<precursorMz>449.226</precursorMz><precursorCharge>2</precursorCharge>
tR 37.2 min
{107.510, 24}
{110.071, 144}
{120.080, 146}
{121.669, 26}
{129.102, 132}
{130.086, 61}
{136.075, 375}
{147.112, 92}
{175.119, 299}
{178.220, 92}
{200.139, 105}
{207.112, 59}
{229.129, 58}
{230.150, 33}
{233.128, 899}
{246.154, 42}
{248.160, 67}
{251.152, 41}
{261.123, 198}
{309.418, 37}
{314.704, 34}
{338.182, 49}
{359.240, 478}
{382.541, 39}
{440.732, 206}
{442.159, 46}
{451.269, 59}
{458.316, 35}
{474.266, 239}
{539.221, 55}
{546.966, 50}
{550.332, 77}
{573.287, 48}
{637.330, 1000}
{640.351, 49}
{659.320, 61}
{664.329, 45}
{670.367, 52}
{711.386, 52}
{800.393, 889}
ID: PYYDIAR - 99%
Chemical formula: C42H60N10O12 | Monoisotopic mass: 896.4392 Da | Backbone bonds with an ion: 6 of 6 | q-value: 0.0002 | Source protein: Rho GTPase-activating protein 1 (ARHGAP1, Q07960) | Residues: 63-69 | Species: Homo sapiens | Precursor neutral mass: 896.437 Da
What each peak is: imm. Y = 136.08; y1 = 175.12; y2-NH3 = 229.13; a2 = 233.13; y2 = 246.15; b2 = 261.12; y3 = 359.24; int YYD = 442.16; y4 = 474.27; y5 = 637.33; y6 = 800.39

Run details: The sample under study is from Homo sapiens. Experimental condition: material: retinal pigment epithelium, organelle-enriched fraction; clinical group: no AMD (Minnesota Grading System stage 1). The peptides result from digestion with trypsin. Acquisition was done on Orbitrap Fusion Lumos.